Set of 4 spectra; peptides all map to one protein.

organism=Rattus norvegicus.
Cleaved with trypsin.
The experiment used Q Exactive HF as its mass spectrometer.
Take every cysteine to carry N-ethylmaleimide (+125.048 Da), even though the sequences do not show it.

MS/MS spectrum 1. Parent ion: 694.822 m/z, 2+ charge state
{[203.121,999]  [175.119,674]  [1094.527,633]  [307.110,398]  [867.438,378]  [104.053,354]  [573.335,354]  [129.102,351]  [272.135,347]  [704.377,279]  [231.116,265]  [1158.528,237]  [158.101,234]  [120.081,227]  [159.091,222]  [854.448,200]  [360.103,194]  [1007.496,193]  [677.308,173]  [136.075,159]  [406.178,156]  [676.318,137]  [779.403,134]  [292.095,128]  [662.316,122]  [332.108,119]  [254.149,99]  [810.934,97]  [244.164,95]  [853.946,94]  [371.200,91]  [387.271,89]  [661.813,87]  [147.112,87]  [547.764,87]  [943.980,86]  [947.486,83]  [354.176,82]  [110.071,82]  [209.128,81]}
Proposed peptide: MVSGM[Oxidation]YMGELVR (99%)
Identified fragments: 104.053 [imm(M)]; 136.075 [imm(Y)]; 175.119 [y1]; 203.121 [a2]; 231.116 [b2]; 292.095 [internal SGM[Oxidation]]; 387.271 [y3]; 573.335 [y5]; 704.377 [y6]; 867.438 [y7]; 1007.496 [y9-CH4SO]; 1094.527 [y10-CH4SO]; 1158.528 [y10]

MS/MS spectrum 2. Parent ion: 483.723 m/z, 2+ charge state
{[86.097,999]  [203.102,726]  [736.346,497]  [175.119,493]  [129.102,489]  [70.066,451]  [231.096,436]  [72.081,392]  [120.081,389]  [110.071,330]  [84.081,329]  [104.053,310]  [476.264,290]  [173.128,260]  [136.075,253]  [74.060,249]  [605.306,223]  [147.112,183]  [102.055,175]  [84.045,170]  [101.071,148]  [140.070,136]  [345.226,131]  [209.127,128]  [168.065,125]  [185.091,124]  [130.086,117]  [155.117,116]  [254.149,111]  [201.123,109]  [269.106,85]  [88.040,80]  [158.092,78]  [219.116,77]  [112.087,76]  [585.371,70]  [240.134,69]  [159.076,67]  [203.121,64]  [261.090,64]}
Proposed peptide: TEMEMGLR (99%)
Identified fragments: 74.060 [a1]; 84.045 [imm(E-H2O)]; 86.097 [imm(L/I)]; 102.055 [imm(E)]; 104.053 [imm(M)]; 112.087 [imm(R-NH3)]; 158.092 [y1-NH3]; 175.119 [y1]; 203.102 [a2]; 231.096 [b2]; 261.090 [internal EM]; 345.226 [y3]; 476.264 [y4]; 605.306 [y5]; 736.346 [y6]

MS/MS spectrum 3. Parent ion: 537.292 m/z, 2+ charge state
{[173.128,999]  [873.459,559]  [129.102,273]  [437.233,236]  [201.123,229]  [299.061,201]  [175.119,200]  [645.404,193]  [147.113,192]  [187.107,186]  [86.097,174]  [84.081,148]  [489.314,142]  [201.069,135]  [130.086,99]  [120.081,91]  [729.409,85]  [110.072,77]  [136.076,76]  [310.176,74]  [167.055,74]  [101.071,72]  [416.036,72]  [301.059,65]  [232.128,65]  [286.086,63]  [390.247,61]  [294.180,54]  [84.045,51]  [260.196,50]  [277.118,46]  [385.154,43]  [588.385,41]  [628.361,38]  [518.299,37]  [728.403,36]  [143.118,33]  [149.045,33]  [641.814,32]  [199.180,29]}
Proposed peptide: TVCGVVSKR (99%)
Identified fragments: 84.081 [imm(K-NH3)]; 173.128 [a2]; 175.119 [y1]; 187.107 [internal VS]; 201.123 [b2]; 286.086 [internal CG]; 385.154 [internal VCG]; 390.247 [y3]; 437.233 [y7++]; 489.314 [y4]; 588.385 [y5]; 645.404 [y6]; 873.459 [y7]

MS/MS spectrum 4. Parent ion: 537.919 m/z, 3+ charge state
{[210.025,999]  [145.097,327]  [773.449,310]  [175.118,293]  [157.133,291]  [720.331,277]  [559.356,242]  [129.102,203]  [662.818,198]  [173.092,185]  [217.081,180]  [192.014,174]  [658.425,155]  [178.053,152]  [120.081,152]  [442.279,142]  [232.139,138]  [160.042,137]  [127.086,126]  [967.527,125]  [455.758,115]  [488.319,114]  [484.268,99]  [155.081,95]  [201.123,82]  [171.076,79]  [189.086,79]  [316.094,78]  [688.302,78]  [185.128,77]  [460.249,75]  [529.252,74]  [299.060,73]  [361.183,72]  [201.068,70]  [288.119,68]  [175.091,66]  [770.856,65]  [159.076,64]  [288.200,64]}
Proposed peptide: ATDCEGHDVASLLR (99%)
Identified fragments: 145.097 [a2]; 155.081 [b2-H2O]; 159.076 [internal AS]; 173.092 [b2]; 175.118 [y1]; 189.086 [internal TD-CO]; 201.123 [internal SL]; 217.081 [internal TD]; 288.119 [b3]; 288.200 [y2]; 455.758 [y8++]; 484.268 [y9++]; 488.319 [y4]; 559.356 [y5]; 658.425 [y6]; 662.818 [y11++]; 720.331 [y12++]; 770.856 [y13++]; 773.449 [y7]; 967.527 [y9]

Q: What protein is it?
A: Hexokinase-1 (Hk1, P05708).

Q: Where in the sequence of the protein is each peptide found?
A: MVSGMYMGELVR (296-307), TEMEMGLR (493-500), ATDCEGHDVASLLR (625-638), TVCGVVSKR (821-829).

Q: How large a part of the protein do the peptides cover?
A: 43 of 918 residues covered (5%).